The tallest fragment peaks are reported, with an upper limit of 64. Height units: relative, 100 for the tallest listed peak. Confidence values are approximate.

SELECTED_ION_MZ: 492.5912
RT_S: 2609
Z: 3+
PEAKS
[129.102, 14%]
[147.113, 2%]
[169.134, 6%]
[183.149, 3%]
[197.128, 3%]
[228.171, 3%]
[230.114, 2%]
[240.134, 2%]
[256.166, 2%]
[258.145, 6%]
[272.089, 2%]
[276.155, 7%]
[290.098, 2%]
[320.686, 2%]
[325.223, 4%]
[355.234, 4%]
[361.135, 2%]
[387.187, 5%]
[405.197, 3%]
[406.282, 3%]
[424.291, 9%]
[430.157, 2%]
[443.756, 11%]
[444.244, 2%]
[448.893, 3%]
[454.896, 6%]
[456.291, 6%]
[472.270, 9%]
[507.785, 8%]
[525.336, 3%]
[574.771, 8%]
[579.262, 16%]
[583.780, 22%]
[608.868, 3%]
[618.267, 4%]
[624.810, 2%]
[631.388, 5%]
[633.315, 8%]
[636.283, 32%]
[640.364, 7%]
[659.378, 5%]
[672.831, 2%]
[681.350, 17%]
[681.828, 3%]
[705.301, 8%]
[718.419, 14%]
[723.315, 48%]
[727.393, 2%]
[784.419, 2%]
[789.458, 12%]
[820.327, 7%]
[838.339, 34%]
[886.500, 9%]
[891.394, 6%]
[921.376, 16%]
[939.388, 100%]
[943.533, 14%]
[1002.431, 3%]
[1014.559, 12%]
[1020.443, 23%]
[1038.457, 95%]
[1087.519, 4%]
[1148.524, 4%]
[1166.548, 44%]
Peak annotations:
y1 +K 147.113
y2 +E 276.155
y3 +E 405.197
y5 +SS 579.262
y6 +G 636.283
y7 +S 723.315
y8 +D 838.339
y9 +T 939.388
y10 +V 1038.457
y11 +K 1166.548
y11++ 583.780
y12++ +V 633.315
y13+++ +P 454.896
y1-H2O 129.102
y2-H2O 258.145
y3-H2O 387.187
y6-H2O 618.267
y7-H2O 705.301
y8-H2O 820.327
y9-H2O 921.376
y10-H2O 1020.443
y11-H2O++ 574.771
y13-H2O++ 672.831
a2 183.149
PV-CO internal 169.134
PV internal 197.128
VK internal 228.171
PVK internal 325.223
TDSG internal 361.135
PVKV internal 424.291
KVTD internal 444.244
PVKVT internal 525.336
PVKVTD internal 640.364
Putative peptide: LPVKVTDSGSSEEK
Assignment confidence: almost certain
Precursor mass error: +0.2 ppm | Explained intensity: 76% | Bonds covered: 12 of 13 | Source protein: Osteopontin (Spp1, P10923) | Position in protein: 17-30 | Protein's organism: Mus musculus | Residues whose order the peaks leave open: none

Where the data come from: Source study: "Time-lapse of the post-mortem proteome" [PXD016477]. Biological source: Mus musculus. The sample: strain: CBB6F1; material: mandible (dentary); genotype: wild type; treatment: post-mortem at 21 °C; time: 24 h post-mortem. Enzyme: trypsin. Instrument | Q Exactive.